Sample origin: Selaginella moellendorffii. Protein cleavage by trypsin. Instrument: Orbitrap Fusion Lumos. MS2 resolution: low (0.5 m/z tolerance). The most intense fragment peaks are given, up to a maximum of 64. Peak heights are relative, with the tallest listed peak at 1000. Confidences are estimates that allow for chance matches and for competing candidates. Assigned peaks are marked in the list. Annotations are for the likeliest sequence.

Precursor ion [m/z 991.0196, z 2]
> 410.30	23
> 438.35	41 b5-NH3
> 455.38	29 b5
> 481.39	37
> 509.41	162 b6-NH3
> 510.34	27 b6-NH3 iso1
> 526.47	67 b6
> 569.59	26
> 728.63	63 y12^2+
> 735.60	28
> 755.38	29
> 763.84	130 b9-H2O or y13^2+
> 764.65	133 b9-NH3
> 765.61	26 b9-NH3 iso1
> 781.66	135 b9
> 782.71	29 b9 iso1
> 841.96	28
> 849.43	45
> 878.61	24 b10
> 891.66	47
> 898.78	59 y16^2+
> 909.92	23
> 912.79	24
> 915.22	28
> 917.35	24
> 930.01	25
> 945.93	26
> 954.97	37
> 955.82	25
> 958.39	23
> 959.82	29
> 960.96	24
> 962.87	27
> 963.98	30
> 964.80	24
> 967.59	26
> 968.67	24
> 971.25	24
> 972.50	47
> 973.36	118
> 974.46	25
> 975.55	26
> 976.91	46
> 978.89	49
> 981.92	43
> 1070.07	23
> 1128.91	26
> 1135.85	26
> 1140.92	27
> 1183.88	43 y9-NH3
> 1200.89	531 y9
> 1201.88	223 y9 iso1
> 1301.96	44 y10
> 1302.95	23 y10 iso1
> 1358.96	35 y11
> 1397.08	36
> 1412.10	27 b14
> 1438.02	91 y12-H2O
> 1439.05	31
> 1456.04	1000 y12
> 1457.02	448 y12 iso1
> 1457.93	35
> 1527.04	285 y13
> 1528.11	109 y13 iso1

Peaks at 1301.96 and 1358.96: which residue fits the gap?
Gap of 57.00 observed, consistent with residue mass 57.02 for glycine (G).

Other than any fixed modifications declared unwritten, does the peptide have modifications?
No modification to report.

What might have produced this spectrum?
ANLGVAPGTPPSYWLYFK
Confidence in the match: confident, 99%

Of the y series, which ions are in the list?
y9, y10, y11, y12, y13 and y16.

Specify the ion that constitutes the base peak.
It is y12 at m/z 1456.04: the last 12 residues (PGTPPSYWLYFK), charge 1+.

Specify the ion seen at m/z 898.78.
m/z 898.78 is identified as y16^2+, representing the last 16 residues (LGVAPGTPPSYWLYFK), charge 2+.